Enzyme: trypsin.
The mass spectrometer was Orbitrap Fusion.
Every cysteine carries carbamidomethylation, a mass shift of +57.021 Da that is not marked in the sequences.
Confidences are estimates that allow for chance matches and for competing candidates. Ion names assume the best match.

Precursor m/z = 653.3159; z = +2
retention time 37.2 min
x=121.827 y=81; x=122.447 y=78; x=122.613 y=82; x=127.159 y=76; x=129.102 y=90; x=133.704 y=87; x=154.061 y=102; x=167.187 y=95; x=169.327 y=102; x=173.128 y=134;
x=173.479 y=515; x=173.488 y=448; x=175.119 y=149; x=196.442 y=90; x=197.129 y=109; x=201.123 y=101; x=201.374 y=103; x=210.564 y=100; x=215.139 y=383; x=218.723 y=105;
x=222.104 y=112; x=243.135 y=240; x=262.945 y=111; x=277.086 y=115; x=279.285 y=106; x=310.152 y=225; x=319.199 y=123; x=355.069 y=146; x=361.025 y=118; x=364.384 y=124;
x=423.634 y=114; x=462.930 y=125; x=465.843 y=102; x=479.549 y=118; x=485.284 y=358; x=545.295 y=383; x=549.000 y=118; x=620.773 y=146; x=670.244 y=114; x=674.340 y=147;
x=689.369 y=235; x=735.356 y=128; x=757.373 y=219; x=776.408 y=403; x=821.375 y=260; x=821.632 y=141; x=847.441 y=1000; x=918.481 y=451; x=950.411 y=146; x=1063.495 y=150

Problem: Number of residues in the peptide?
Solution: Residue count: 11.

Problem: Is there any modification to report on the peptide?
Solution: Yes, namely oxidation on M5.

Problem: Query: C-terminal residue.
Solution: Lysine, written K.

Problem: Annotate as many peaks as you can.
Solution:
m/z 319.199: y3
m/z 545.295: y5
m/z 674.340: y6
m/z 821.375: y7
m/z 950.411: y8
m/z 1063.495: y9
m/z 243.135: b2
m/z 129.102: y1-H2O
m/z 201.123: y2-NH3
m/z 757.373: y7-CH4SO
m/z 215.139: a2

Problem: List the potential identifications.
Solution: ELLEM[Oxidation]EPETAK - 99%

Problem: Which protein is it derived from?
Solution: Endoribonuclease Dicer (DICER1, Q9UPY3), residues 1856 to 1866.

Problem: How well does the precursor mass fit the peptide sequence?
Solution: Theory gives m/z 653.3158; the error is then +0.2 ppm.